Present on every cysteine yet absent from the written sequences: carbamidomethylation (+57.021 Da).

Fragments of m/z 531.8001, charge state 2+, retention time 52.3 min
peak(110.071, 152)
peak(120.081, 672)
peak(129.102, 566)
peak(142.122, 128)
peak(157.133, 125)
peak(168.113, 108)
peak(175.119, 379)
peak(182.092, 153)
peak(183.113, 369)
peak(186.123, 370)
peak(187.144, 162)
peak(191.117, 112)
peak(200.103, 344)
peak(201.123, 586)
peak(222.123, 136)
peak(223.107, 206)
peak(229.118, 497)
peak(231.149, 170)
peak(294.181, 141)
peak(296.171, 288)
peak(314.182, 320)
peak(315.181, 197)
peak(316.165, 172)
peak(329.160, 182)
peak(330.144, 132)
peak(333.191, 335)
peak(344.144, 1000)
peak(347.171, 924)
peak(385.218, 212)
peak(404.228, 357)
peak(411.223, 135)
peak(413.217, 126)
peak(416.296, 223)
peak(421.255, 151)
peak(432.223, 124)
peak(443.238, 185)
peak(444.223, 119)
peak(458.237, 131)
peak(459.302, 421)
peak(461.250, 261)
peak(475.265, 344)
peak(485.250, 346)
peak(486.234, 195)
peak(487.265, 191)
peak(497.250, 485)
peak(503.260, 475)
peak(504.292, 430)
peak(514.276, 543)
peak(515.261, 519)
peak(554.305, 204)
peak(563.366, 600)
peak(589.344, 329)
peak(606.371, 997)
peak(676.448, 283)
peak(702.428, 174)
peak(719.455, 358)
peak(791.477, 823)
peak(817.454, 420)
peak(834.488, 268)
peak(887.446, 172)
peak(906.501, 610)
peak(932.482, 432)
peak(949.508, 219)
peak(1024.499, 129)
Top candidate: LDDLFLK(carb)R, high, 85%
Modified residues: carbamylation on K7; Formula: C48H79N13O14; Calculated mass: 1061.5869 Da; Matched intensity: 32%; Backbone bonds with an ion: 6 of 7; Protein: Leucine-rich PPR motif-containing protein, mitochondrial (Lrpprc, Q6PB66); Position in protein: 1349-1356; Species: Mus musculus; Residues the ladder does not order: L6-K7
Ion assignments: 344.14 (b_3) | 606.37 (y_4) | 120.08 (imm. F) | 201.12 (a_2) | 229.12 (b_2) | 932.48 (y_7-NH3) | 459.30 (y_3) | 817.45 (y_6-NH3) | 175.12 (y_1) | 719.46 (y_5) | 589.34 (y_4-NH3) | 834.49 (y_6) | 949.51 (y_7) | 702.43 (y_5-NH3)

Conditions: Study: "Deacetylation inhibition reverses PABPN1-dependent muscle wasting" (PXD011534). The analysed material came from Mus musculus. Sample details: genotype: PABPN1 knockdown (shRNA); extract: acetyl-lysine peptide enrichment. The sample was digested using trypsin. Tandem mass spectra were obtained on Q Exactive.